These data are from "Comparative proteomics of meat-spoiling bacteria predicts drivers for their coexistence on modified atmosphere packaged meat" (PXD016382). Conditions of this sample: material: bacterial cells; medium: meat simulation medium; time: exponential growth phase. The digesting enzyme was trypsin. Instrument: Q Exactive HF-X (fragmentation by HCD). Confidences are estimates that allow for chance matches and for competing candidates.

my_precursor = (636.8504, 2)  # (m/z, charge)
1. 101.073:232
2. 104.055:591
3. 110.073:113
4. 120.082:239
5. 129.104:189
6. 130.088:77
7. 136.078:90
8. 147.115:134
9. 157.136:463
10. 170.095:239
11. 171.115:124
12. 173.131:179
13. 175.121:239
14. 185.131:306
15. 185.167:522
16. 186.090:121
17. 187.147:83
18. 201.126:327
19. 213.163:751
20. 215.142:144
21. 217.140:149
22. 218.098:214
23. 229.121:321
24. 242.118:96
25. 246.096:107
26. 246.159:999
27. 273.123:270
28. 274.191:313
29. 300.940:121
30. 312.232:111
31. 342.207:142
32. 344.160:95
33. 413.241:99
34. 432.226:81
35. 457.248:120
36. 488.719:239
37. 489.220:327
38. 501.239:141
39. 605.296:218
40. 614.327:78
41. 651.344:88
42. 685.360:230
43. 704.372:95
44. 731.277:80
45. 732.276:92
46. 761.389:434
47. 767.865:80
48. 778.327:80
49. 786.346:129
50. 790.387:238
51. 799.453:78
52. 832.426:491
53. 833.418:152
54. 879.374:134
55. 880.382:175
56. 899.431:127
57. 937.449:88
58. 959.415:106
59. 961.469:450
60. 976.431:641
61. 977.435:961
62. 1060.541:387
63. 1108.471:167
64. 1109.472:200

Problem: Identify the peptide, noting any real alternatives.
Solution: VLVEAGVSEDVR (confidence 99%)

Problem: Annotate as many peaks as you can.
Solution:
213.163 → b2
185.167 → a2
832.426 → y8
961.469 → y9
761.389 → y7
1060.541 → y10
274.191 → y2
175.121 → y1
605.296 → y5
342.207 → int LVE
501.239 → y4-NH3
312.232 → b3
704.372 → y6